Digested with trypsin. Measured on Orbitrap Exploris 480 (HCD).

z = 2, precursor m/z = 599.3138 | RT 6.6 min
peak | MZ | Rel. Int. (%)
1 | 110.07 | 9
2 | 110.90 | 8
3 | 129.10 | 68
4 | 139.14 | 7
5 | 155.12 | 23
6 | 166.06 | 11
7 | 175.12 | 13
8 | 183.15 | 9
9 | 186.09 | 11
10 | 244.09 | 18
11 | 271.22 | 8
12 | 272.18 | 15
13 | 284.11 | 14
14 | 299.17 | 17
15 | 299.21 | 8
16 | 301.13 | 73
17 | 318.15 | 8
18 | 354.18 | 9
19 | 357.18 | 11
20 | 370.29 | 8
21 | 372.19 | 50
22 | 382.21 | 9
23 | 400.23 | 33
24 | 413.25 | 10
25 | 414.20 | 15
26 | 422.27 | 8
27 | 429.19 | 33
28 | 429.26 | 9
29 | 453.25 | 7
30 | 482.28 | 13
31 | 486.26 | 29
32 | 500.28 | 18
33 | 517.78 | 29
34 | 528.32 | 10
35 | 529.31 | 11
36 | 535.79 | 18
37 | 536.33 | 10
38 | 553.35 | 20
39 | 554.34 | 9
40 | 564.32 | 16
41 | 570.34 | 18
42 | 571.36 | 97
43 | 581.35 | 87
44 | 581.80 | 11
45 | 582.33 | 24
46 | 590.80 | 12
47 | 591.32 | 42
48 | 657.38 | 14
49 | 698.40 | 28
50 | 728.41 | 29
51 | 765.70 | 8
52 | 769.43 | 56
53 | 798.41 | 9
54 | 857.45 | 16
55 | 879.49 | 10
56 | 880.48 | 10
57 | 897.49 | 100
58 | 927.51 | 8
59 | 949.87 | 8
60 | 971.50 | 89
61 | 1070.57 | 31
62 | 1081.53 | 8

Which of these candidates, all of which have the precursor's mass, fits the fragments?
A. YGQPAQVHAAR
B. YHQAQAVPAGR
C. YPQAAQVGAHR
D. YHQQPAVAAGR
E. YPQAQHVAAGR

B.

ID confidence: confident, 99%
Explained peaks: 175.12: y1, 400.23: y4, 570.34: y6, 698.40: y7, 769.43: y8, 897.49: y9, 517.78: y10²⁺, 301.13: b2, 429.19: b3, 482.28: y5-NH3, 880.48: y9-NH3, 590.80: prec-NH3²⁺, 299.17: internal QAV, 110.07: H immonium